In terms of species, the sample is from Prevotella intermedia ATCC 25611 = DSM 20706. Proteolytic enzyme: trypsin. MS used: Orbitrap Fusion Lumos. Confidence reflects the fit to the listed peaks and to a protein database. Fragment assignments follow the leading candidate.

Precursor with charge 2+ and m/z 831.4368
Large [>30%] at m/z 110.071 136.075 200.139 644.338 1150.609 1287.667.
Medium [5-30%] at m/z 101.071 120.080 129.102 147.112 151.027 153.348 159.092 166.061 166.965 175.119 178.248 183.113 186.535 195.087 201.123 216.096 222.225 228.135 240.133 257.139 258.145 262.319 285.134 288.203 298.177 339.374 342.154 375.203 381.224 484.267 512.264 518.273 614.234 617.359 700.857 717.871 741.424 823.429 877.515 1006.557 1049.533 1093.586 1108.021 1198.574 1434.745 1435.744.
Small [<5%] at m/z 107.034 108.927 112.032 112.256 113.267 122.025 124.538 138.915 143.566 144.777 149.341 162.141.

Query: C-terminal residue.
Arginine, symbol R.

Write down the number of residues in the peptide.
Length: 14 residues.

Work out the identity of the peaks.
175.119 y1 +R, 288.203 y2 +L, 617.359 y5 +SIE, 877.515 y7 +LF, 1006.557 y8 +E, 1093.586 y9 +S, 1150.609 y10 +G, 1287.667 y11 +H, 644.338 y11++, 1434.745 y12 +F, 717.871 y12++, 228.135 b2 +NL, 375.203 b3 +F, 512.264 b4 +H, 200.139 a2, 484.267 a4, 183.113 internal-SI-H2O, 195.087 internal-HG, 201.123 internal-SI, 257.139 internal-FH-CO, 285.134 internal-FH, 342.154 internal-FHG, 110.071 imm(H), 120.080 imm(F), 1435.744 y12 iso1

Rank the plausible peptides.
  NLFHGSELFSIELR [near certain]